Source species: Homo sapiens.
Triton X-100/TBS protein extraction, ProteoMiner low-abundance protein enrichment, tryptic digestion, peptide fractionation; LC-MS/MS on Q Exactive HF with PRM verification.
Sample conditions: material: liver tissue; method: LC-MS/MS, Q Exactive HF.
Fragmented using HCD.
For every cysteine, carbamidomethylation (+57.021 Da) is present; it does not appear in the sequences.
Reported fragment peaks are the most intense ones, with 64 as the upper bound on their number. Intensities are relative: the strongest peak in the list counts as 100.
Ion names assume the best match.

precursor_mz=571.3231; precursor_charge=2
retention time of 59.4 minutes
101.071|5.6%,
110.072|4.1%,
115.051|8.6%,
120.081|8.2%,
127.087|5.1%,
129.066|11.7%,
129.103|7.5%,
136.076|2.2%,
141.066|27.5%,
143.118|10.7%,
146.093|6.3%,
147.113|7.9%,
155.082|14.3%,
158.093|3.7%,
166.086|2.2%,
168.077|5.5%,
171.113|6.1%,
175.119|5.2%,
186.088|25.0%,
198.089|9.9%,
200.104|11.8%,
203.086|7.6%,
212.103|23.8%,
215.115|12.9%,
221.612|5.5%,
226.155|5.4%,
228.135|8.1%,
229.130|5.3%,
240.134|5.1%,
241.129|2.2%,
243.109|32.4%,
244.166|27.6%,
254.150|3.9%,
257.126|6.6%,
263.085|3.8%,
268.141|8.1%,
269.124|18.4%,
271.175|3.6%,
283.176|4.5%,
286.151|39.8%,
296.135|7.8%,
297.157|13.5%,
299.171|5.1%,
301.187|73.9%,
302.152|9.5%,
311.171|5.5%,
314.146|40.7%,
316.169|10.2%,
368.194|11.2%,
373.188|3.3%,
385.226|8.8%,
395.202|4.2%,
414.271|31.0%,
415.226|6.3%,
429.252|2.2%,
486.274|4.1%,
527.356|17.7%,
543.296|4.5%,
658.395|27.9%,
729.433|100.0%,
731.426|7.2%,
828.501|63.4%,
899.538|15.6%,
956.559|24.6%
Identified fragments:
147.113	y1
244.166	y2
301.187	y3
414.271	y4
527.356	y5
658.395	y6
729.433	y7
828.501	y8
899.538	y9
956.559	y10
115.051	b2
186.088	b3
243.109	b4
314.146	b5
129.103	y1-H2O
226.155	y2-H2O
283.176	y3-H2O
168.077	b3-H2O
296.135	b5-H2O
395.202	b6-H2O
158.093	a3
215.115	a4
286.151	a5
101.071	internal GA-CO
127.087	internal GP-CO
129.066	internal GA
143.118	internal AV-CO
155.082	internal GP
171.113	internal AV
200.104	internal AGA
203.086	internal AM
228.135	internal GAV
257.126	internal GAGA
299.171	internal AGAV
302.152	internal VAM
316.169	internal AML
373.188	internal AVAM
429.252	internal AMLI
Peptide call: GGAGAVAMLIGPK
Match confidence: 99%
Mods: none
Molecular formula: C50H88N14O14S
Precursor error: -0.8 ppm
Explained intensity: 77%
Source protein: Hydroxymethylglutaryl-CoA synthase, mitochondrial (HMGCS2, P54868)
Residues: 209-221
Order taken from the database: none